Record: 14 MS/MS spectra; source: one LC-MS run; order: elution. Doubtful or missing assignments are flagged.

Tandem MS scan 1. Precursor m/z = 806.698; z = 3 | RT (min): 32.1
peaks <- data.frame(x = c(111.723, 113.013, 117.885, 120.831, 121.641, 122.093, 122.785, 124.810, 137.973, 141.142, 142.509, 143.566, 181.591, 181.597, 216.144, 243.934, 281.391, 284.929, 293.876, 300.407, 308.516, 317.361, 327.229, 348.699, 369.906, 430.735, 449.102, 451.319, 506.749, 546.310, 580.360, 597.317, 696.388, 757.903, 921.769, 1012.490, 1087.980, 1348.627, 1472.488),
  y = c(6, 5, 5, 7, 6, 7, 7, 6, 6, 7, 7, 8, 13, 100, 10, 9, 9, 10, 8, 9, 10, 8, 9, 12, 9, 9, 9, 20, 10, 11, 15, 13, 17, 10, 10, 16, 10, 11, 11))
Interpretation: [TMTpro]-EYVSNDATQS[Phospho]DDEEK[TMTpro] (0.60); alternatively [TMTpro]-EYVSNDAT[Phospho]QSDDEEK[TMTpro] (0.30)
Protein match: WD repeat-containing protein 44 (Wdr44, Q6NVE8); Species: Mus musculus
Peak identities (best match):
451.32  y1
580.36  y2
597.32  b2
696.39  b3
1012.49  b6

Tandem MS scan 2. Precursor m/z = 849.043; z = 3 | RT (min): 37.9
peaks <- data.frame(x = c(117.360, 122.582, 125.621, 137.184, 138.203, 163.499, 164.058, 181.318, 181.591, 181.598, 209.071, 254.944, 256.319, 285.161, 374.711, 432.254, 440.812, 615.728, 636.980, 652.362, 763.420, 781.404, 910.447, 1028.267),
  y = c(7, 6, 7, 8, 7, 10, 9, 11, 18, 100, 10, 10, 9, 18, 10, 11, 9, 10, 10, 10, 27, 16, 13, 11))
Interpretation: [TMTpro]-EAFEEM[Oxidation]EGTSPSS[Phospho]PPHSVAR (0.55); alternatively [TMTpro]-EAFEEM[Oxidation]EGTS[Phospho]PSSPPHSVAR (0.20); alternatively [TMTpro]-EAFEEM[Oxidation]EGTSPS[Phospho]SPPHSVAR (0.10)
Protein match: Tensin-1 (Tns1, E9Q0S6); Species: Mus musculus
Peak identities (best match):
432.25  y4
285.16  y5^2
763.42  y7
652.36  b3
781.40  b4
910.45  b5

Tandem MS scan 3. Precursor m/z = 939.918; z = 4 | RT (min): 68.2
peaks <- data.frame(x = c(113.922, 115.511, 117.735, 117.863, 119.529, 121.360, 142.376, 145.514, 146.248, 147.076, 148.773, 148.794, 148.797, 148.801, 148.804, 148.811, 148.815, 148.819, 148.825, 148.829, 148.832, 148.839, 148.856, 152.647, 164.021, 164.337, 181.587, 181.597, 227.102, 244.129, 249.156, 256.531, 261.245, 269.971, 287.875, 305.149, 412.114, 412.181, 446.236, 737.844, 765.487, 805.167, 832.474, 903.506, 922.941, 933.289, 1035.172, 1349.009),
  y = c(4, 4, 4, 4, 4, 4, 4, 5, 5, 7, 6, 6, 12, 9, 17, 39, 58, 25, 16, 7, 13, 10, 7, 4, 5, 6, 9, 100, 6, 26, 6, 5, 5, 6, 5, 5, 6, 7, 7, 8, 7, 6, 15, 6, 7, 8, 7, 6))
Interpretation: [TMTpro]-LEEGVASDEEEAEGAEPGSAPGQEPEAPPPAT[Phospho]PQ (0.55)
Peak identities:
147.08  y1
244.13  y2
832.47  b5
903.51  b6
227.10  y2-17

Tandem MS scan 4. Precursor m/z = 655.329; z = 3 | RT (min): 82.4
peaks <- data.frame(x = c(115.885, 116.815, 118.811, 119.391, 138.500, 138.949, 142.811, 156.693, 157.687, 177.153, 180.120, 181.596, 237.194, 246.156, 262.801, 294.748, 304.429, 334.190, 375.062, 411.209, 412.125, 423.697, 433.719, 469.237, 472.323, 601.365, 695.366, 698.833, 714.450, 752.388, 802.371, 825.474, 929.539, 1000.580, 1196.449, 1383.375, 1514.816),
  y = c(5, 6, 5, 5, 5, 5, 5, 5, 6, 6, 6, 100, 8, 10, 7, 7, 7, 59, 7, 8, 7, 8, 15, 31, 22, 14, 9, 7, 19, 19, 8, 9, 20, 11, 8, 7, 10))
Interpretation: [TMTpro]-S[Phospho]YSAGNASQLELLAR (0.55); alternatively [TMTpro]-SYS[Phospho]AGNASQLELLAR (0.45)
Protein match: KN motif and ankyrin repeat domains 1 (Kank1, E9Q238); Species: Mus musculus
Peak identities (best match):
246.16  y2
472.32  y4
601.37  y5
714.45  y6
929.54  y8
1000.58  y9
825.47  y7-17
695.37  b4-98
752.39  b5-98

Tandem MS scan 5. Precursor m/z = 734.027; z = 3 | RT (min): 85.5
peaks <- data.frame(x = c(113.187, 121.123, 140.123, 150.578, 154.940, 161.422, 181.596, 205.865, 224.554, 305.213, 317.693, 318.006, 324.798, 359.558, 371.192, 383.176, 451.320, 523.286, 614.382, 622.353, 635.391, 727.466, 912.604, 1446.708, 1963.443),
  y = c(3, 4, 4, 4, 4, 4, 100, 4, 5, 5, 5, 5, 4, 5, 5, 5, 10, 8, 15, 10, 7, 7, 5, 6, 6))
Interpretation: [TMTpro]-SMVLDDDS[Phospho]PEIYK[TMTpro] (0.90)
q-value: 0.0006; Protein match: Nexilin (Nexn, Q7TPW1); Species: Mus musculus
Peak identities:
451.32  y1
614.38  y2
727.47  y3
523.29  b2
622.35  b3
305.21  whole tag

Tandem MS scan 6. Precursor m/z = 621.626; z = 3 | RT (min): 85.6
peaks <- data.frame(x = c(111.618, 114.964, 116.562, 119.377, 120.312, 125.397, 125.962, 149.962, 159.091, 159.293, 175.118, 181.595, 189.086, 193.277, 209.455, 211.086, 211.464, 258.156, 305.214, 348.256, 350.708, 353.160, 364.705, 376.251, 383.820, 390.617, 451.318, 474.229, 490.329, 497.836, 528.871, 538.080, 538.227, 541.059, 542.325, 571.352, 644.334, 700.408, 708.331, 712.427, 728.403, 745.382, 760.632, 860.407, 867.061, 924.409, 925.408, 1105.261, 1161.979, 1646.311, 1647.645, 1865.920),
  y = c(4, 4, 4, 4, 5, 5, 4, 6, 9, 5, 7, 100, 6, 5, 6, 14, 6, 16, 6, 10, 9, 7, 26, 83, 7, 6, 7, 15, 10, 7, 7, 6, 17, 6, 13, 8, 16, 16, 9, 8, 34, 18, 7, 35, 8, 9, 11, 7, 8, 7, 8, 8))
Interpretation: [TMTpro]-APS[Phospho]WIDTGLSEM[Oxidation]R (0.99)
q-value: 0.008; Protein match: Alpha-crystallin B chain (Cryab, P23927); Species: Mus musculus
Peak identities:
175.12  y1
538.23  y4
708.33  y6
924.41  y8
376.25  b1
258.16  y2-64
474.23  y4-64
644.33  y6-64
745.38  y7-64
860.41  y8-64
542.33  b3-98
728.40  b4-98
348.26  a1
159.09  immonium W
305.21  whole tag

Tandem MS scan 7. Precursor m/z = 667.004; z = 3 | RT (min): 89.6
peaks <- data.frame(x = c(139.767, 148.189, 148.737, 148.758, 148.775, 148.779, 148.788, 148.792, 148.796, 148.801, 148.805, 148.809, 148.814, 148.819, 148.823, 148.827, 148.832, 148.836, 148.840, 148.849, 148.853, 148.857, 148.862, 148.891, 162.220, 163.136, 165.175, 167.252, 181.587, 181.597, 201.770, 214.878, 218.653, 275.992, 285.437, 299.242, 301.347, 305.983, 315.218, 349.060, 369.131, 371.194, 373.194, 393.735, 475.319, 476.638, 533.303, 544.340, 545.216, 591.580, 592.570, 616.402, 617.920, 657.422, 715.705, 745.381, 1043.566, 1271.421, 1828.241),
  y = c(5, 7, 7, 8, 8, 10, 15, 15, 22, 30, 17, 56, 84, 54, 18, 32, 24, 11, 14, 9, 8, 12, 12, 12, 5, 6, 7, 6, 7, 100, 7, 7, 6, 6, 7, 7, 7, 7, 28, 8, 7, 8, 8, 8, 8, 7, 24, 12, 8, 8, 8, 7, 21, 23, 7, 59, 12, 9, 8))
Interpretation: [TMTpro]-GIS[Phospho]LEEGALPDVSATR (0.90)
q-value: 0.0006; Protein match: Xin actin-binding repeat-containing protein 1 (Xirp1, O70373); Species: Mus musculus
Peak identities:
533.30  y5
745.38  y7
373.19  y7^2
475.32  b2
544.34  b3-98
657.42  b4-98
1043.57  b8-98

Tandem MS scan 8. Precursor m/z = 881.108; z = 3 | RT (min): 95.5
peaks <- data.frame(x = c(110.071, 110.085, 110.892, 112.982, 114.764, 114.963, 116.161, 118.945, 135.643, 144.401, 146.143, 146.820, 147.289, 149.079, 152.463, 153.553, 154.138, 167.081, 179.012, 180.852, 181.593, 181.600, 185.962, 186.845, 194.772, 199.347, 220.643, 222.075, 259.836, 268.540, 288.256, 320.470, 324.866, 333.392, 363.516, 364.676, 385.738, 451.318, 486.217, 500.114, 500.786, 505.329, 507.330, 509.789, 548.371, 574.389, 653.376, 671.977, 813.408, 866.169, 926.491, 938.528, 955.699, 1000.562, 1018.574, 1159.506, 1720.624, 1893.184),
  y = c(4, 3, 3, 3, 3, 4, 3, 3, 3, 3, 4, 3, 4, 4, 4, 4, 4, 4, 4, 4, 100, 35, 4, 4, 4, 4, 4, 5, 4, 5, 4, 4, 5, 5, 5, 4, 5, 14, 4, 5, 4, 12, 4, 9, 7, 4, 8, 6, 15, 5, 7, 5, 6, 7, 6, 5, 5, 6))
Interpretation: [TMTpro]-SLPSVETLGC[Carbamidomethyl]TS[Phospho]VIC[Carbamidomethyl]SDK[TMTpro] (0.50); alternatively [TMTpro]-SLPSVETLGC[Carbamidomethyl]T[Phospho]SVIC[Carbamidomethyl]SDK[TMTpro] (0.30); alternatively [TMTpro]-SLPS[Phospho]VETLGC[Carbamidomethyl]TSVIC[Carbamidomethyl]SDK[TMTpro] (0.05)
Peak identities (best match):
451.32  y1
653.38  y3
813.41  y4
926.49  y5
505.33  b2
1018.57  b7
1000.56  b7-18
574.39  a3

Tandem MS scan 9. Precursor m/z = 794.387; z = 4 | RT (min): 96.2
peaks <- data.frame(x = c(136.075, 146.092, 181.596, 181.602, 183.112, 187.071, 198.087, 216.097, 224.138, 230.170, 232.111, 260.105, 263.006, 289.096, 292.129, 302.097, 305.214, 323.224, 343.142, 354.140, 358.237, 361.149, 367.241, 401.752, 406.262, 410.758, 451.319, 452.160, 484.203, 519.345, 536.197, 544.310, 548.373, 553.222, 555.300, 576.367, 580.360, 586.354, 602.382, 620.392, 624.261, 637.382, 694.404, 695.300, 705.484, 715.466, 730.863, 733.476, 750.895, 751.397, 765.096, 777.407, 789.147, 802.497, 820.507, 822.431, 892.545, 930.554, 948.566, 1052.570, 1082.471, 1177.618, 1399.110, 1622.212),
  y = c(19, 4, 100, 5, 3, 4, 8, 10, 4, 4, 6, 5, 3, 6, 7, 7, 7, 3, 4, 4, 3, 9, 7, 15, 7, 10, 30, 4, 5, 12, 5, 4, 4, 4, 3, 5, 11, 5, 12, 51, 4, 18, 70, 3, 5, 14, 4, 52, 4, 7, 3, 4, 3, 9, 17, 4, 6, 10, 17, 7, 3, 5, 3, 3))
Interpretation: [TMTpro]-TLTISQC[Carbamidomethyl]S[Phospho]LADDAAYQC[Carbamidomethyl]VVGGEK[TMTpro] (0.90); alternatively [TMTpro]-TLTISQC[Carbamidomethyl]SLADDAAY[Phospho]QC[Carbamidomethyl]VVGGEK[TMTpro] (0.10)
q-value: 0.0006; Protein match: Myosin-binding protein C, cardiac-type (Mybpc3, O70468); Species: Mus musculus
Peak identities (best match):
451.32  y1
580.36  y2
637.38  y3
694.40  y4
892.55  y6
1052.57  y7
406.26  b1
519.35  b2
620.39  b3
733.48  b4
820.51  b5
948.57  b6
602.38  b3-18
715.47  b4-18
802.50  b5-18
930.55  b6-18
1177.62  b8-98
705.48  a4
187.07  internal AD
198.09  internal SQ-18
216.10  internal SQ
232.11  internal C[Carbamidomethyl]V-28
260.11  internal C[Carbamidomethyl]V
289.10  internal QC[Carbamidomethyl]
292.13  internal YQ
302.10  internal ADD
452.16  internal YQC[Carbamidomethyl]
136.08  immonium Y
305.21  whole tag

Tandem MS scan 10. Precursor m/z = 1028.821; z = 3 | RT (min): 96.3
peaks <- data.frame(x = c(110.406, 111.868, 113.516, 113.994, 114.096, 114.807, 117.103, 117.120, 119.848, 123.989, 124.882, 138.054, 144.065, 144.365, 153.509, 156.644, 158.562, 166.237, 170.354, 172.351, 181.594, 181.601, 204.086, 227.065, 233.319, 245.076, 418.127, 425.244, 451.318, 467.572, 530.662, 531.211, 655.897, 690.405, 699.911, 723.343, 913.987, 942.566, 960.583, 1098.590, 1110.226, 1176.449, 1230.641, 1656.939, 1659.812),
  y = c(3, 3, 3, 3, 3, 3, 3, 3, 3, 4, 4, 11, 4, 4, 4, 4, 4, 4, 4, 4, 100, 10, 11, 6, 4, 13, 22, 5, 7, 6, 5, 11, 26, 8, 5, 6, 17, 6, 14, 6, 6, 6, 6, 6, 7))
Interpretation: [Acetyl]-MEDIDQSSLVSSSADS[Phospho]PPRPPPAFK[TMTpro] (0.85)
Protein match: Reticulon-4 (Rtn4, Q99P72); Species: Mus musculus
Peak identities:
451.32  y1
960.58  y6
655.90  y9^2
418.13  b3
531.21  b4
690.41  y10-98^2
913.99  y15-98^2

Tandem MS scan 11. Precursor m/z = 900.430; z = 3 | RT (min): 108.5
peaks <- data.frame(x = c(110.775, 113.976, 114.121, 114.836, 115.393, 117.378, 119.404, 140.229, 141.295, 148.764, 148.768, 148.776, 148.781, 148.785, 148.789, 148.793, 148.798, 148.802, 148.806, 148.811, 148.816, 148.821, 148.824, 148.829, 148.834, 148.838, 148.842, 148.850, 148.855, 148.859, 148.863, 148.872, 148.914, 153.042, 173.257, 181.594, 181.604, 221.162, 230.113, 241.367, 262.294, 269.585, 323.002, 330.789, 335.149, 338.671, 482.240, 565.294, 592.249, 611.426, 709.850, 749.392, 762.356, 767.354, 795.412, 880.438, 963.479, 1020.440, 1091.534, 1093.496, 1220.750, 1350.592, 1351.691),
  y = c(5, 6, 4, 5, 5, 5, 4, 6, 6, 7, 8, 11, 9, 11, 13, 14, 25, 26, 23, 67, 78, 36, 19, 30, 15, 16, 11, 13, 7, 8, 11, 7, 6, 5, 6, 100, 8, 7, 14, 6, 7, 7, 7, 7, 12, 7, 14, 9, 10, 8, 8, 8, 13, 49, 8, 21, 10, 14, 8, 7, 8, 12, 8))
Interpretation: [TMTpro]-MESDLTQLQTEVEEAVQEC[Carbamidomethyl]R (0.90)
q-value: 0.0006; Protein match: Myosin-6 (Myh6, Q02566); Species: Mus musculus
Peak identities:
335.15  y2
592.25  y4
762.36  y6
1020.44  y8
565.29  b2
767.35  b4
880.44  b5
963.48  b6-18
1091.53  b7-18

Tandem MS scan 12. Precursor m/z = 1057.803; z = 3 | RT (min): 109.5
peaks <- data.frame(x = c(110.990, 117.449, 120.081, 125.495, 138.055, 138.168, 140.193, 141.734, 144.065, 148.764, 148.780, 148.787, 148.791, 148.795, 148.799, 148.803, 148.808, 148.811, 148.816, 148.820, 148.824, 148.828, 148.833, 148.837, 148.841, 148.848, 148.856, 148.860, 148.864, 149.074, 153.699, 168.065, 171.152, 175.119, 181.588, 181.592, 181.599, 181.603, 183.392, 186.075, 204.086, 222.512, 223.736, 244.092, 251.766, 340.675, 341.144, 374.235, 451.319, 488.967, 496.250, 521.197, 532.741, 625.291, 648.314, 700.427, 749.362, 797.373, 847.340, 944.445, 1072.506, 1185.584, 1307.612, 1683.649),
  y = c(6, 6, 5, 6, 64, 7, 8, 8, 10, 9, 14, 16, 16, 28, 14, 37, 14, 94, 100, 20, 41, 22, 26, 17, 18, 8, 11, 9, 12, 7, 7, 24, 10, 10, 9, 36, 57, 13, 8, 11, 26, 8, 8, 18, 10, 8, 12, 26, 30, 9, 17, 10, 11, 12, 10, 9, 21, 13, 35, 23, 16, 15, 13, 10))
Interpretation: [TMTpro]-S[Phospho]PMM[Oxidation]PENAENEGDALLQFTAEFSSR (0.45); alternatively [TMTpro]-S[Phospho]PM[Oxidation]MPENAENEGDALLQFTAEFSSR (0.40)
Protein match: FAS-associated factor 1 (Faf1, P54731); Species: Mus musculus
Peak identities (best match):
175.12  y1
496.25  y4
625.29  y5
797.37  y7
944.45  y8
1072.51  y9
1185.58  y10
847.34  b4
749.36  b4-98
120.08  immonium F

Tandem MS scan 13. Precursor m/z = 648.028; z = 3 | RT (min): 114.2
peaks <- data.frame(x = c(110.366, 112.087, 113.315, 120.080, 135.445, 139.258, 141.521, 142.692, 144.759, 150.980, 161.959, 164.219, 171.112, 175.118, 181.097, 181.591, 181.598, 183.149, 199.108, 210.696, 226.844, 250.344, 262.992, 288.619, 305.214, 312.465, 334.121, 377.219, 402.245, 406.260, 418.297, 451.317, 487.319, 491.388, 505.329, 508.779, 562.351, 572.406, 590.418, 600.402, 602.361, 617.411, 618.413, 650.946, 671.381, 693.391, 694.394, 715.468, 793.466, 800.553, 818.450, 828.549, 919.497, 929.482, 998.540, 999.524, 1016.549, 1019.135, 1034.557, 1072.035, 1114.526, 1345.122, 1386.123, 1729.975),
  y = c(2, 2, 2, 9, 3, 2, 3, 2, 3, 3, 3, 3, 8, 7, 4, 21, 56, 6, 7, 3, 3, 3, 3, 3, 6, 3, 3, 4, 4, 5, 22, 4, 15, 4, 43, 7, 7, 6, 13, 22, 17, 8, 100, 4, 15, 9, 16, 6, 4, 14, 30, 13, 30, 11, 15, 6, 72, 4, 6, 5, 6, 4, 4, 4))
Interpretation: [TMTpro]-ISLPLPTFS[Phospho]SLNLR (0.98)
Protein match: Vimentin (Vim, P20152); Species: Mus musculus
Peak identities:
175.12  y1
402.25  y3
602.36  y5
1114.53  y9
418.30  b1
505.33  b2
618.41  b3
715.47  b4
828.55  b5
671.38  y6-98
818.45  y7-98
919.50  y8-98
1016.55  y9-98
508.78  y9-98^2
487.32  b2-18
600.40  b3-18
590.42  a3
800.55  a5
171.11  internal PT-28
181.10  internal PT-18
199.11  internal PT
112.09  immonium R-17
120.08  immonium F
305.21  whole tag

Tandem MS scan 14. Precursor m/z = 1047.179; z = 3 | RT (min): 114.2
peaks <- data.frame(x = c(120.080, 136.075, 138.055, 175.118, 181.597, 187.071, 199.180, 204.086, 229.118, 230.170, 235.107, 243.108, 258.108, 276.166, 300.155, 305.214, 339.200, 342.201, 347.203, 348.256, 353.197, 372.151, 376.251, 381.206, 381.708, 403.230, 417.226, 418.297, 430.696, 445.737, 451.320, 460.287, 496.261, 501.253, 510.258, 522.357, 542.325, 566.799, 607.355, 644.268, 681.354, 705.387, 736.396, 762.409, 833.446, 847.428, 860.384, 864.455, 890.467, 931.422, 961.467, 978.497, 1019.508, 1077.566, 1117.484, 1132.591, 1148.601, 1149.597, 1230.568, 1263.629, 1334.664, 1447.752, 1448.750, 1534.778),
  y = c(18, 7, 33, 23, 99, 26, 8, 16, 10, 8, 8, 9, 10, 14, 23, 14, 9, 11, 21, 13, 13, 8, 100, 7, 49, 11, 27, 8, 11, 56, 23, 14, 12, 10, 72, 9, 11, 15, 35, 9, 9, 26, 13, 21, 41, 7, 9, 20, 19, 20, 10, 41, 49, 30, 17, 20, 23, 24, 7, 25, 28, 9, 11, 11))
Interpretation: [TMTpro]-APS[Phospho]YGAGELLDFSLADAVNQEFLATR (0.99)
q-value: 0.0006; Protein match: Desmin (Des, P31001); Species: Mus musculus
Peak identities:
175.12  y1
276.17  y2
347.20  y3
460.29  y4
607.36  y5
736.40  y6
864.46  y7
978.50  y8
1077.57  y9
1148.60  y10
1263.63  y11
1334.66  y12
1447.75  y13
1534.78  y14
376.25  b1
860.38  b5
931.42  b6
1117.48  b8
1230.57  b9
847.43  y7-17
961.47  y8-17
542.33  b3-98
705.39  b4-98
762.41  b5-98
833.45  b6-98
890.47  b7-98
1019.51  b8-98
1132.59  b9-98
348.26  a1
187.07  internal GE
229.12  internal LD
235.11  internal FS
243.11  internal NQ
258.11  internal QE
300.16  internal GEL
342.20  internal LLD
372.15  internal NQE
120.08  immonium F
136.08  immonium Y
305.21  whole tag
1149.60  y10 M+1
1448.75  y13 M+1

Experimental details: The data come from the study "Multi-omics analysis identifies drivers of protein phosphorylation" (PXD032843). Species sampled: Mus musculus. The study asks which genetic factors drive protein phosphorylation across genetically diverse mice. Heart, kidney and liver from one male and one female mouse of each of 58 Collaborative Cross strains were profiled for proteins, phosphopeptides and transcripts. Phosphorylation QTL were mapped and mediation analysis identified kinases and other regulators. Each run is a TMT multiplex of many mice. Experimental condition: strain: Collaborative Cross strains (mixed in multiplex); material: heart; treatment: fasted 6 hours; extract: Fe-NTA phosphopeptide enrichment; multiplexed samples: male and female mice of 58 Collaborative Cross strains plus pooled reference. Digestion was done with trypsin. Spectra were acquired by HCD fragmentation.